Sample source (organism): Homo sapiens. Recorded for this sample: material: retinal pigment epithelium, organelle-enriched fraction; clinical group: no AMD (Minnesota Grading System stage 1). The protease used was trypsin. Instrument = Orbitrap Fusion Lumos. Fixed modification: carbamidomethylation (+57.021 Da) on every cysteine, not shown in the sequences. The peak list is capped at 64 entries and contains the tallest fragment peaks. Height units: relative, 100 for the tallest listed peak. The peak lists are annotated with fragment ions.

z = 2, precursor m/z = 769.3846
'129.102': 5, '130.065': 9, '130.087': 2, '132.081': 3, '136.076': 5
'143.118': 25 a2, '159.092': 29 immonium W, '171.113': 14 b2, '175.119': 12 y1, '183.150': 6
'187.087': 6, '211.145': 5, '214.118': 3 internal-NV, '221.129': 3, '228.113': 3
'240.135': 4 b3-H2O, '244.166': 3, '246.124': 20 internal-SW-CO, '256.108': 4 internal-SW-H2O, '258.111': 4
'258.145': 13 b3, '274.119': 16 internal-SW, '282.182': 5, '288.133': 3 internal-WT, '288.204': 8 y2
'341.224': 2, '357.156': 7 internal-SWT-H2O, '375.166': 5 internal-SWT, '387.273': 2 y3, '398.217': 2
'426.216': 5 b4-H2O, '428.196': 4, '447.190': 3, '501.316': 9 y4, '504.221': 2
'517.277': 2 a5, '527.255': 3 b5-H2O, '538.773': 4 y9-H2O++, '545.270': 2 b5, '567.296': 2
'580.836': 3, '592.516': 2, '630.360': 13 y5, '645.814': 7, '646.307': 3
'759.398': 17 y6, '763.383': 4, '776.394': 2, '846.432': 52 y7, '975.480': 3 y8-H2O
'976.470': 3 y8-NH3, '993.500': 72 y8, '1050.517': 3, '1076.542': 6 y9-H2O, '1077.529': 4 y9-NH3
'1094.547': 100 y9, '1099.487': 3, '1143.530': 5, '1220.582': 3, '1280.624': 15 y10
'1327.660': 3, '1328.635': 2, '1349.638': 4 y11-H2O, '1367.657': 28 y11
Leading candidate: AVSWTFSEENVIR (very high)
Error: -1.7 ppm; Cleavages seen: 11 of 12; Source protein: Thioredoxin-related transmembrane protein 2 (TMX2, Q9Y320); Residues: 241-253; Observed mass: 1536.755 Da; Order not shown by the fragments: A1-V2